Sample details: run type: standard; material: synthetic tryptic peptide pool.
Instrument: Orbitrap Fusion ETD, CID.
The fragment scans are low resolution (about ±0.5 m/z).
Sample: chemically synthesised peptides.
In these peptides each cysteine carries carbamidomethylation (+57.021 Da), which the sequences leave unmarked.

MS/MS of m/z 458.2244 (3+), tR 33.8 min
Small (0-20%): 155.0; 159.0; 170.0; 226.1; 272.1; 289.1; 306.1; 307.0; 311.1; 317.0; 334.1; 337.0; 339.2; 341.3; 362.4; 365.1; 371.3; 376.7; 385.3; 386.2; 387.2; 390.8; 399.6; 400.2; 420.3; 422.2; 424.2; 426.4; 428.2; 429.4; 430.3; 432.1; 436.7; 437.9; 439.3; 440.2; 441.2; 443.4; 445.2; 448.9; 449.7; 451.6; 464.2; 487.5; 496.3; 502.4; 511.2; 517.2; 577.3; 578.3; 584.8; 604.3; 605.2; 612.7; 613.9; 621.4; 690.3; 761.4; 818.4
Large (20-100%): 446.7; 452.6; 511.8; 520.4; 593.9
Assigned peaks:
m/z 272.1: y2
m/z 386.2: y3
m/z 517.2: y4
m/z 604.3: y5
m/z 371.3: y6++
m/z 399.6: y7++
m/z 520.4: y9++
m/z 593.9: y10++
m/z 334.1: b2
m/z 385.3: b6++
m/z 445.2: b3-NH3
m/z 306.1: a2
m/z 452.6: precursor-H2O+++
m/z 605.2: y5 iso1
Sequence: WFQLGHSMNPR
Reliability: firm, 99%
Alternatives: none found
Monoisotopic mass: 1371.6506 Da
Mass error: +0.5 ppm
Matched intensity: 37%
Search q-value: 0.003
Residues whose order the peaks leave open: Q3-L4, P10-R11